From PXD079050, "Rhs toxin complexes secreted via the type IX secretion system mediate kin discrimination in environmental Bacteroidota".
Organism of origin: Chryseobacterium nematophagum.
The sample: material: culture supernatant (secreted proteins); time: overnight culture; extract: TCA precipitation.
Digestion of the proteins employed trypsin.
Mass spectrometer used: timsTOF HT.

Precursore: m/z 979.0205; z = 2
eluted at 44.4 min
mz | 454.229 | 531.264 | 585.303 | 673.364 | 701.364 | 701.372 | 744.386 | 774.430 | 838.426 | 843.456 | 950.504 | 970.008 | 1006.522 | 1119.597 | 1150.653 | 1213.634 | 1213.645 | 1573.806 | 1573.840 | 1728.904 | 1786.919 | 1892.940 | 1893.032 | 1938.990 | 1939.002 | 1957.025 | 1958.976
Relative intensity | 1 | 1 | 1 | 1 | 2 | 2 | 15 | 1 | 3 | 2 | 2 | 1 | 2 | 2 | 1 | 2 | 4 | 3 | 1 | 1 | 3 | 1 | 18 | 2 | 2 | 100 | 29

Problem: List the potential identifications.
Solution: GIGGVM(+15.99)VAHLYVPNLESGK [99%]

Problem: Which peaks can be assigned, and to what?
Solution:
  744.386 y7
  843.456 y8 +V
  1006.522 y9 +Y
  1119.597 y10 +L
  1573.806 y14
  1786.919 y17 +GGV
  950.504 y18²⁺ +I
  531.264 b6
  701.364 b8 +VA
  838.426 b9 +H
  1213.645 b12 +LYV
  774.430 b9-CH4SO
  970.008 prec-H2O²⁺
  1957.025 prec

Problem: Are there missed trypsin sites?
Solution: No site was missed.

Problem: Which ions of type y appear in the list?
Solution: y7, y8, y9, y10, y14, y17 and y18.